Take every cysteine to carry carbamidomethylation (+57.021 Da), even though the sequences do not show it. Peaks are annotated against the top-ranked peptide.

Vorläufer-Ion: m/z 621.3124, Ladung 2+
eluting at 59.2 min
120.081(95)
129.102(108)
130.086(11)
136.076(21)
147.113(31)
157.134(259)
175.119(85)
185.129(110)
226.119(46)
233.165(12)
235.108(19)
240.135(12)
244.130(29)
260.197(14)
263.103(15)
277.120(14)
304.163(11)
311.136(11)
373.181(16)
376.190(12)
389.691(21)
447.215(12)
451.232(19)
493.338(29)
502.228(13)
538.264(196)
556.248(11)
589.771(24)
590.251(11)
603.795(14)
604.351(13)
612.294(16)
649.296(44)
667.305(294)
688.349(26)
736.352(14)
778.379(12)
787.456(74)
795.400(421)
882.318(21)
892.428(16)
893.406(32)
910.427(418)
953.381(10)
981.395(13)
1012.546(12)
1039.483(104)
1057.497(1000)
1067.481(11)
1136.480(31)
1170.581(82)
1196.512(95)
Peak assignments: F immonium at 120.081, a2 at 157.134, y1 at 175.119, b2 at 185.129, internal SF at 235.108, internal DK at 244.130, internal FD at 263.103, internal FE at 277.120, y2 at 304.163, y6-NH3 2+ at 389.691, y3 at 451.232, y4 at 538.264, y5-H2O at 649.296, y5 at 667.305, y6-NH3 at 778.379, y6 at 795.400, y7-NH3 at 893.406, y7 at 910.427, y8-H2O at 1039.483, y8 at 1057.497, y9 at 1170.581
Peptide: AIFDKESFER (very strong, 99%)
Formula: C56H84N14O18
Theoretical neutral mass: 1240.6088 Da
Error: +1.2 ppm
Bonds covered: 9 of 9
Observed mass: 1240.610 Da
Residues whose order the peaks leave open: none

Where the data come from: Sample conditions: organism: Cuerna striata; material: spermatostyles (pooled from several males); extract: SDS-PAGE gel slice, in-gel tryptic digest; fraction: gel slice 2. The enzyme used for digestion was trypsin. Instrument used: Orbitrap Fusion Lumos.